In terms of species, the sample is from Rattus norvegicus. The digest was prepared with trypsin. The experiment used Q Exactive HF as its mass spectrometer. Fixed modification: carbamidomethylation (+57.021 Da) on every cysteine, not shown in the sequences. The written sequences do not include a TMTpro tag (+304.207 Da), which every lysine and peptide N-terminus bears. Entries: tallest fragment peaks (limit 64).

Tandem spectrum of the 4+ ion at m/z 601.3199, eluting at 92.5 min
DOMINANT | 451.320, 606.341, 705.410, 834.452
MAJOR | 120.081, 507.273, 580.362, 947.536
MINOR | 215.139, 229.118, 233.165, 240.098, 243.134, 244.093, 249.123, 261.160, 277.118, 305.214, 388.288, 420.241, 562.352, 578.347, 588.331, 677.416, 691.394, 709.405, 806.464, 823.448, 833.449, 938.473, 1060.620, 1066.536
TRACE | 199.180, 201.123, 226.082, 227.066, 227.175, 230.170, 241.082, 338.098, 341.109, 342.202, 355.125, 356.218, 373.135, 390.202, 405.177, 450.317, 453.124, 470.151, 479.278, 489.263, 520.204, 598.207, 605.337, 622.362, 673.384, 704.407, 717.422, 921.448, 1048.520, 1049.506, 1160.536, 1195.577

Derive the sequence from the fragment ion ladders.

In neutral form, the 4+ precursor at m/z 601.3199 has a mass of 2401.250 Da.

From a start of water plus a proton (19.018), the y ions read from the C-terminal end:
y1 451.320: +432.302 = K(+304.21)
y2 580.362: +129.042 = E
y3 709.405: +129.043 = E
y4 823.448: +114.043 = N
y5 938.473: +115.025 = D
y6 1066.536: +128.063 = Q
y7 1195.577: +129.041 = E
The whole peptide (MH+) lies 1206.68 above the last y ion, matching residues left unassigned

b series, read from the N-terminus, beginning at a proton (1.007):
b1 420.241: +419.234 = D with the terminal +304.21
b2 507.273: +87.032 = S
b3 606.341: +99.068 = V
b4 705.410: +99.069 = V
b5 834.452: +129.042 = E
b6 947.536: +113.084 = L/I
b7 1060.620: +113.084 = L/I

Across the two ladders, b 1060.620 to the complement of y 1195.577: 147.07 = F

DSVVEILFEQDNEEK, calculated mass 2401.251 Da, is the peptide that was matched. The steps do not tell L from I, so the letters chosen there are not shown by the ladders.

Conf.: 0.99
Interpreted peaks:
ion	m/z
b5	834.45
b3	606.34
y1	451.32
b4	705.41
y2	580.36
b2	507.27
Imm-F	120.08
b6	947.54
a3	578.35
y2-H2O	562.35
y3	709.41
b1	420.24
y5	938.47
int FE	277.12
int LF-CO	233.17
int VE	229.12
y4	823.45
tag ion	305.21
y3-H2O	691.39
int FE-CO	249.12
int LF	261.16
int EI-CO	215.14
b7	1060.62
b3-H2O	588.33
int QD	244.09
a4	677.42
int EI	243.13
y6	1066.54
b2-H2O	489.26
int EQD-H2O	355.13
y6-H2O	1048.52
y6-NH3	1049.51
int IL	227.18
int FEQD	520.20
int IL-CO	199.18
int FEQ	405.18
a2	479.28
y5-NH3	921.45
int VE-CO	201.12
int LFE	390.20
int VEI	342.20
y7	1195.58
int EQD	373.14
int EIL	356.22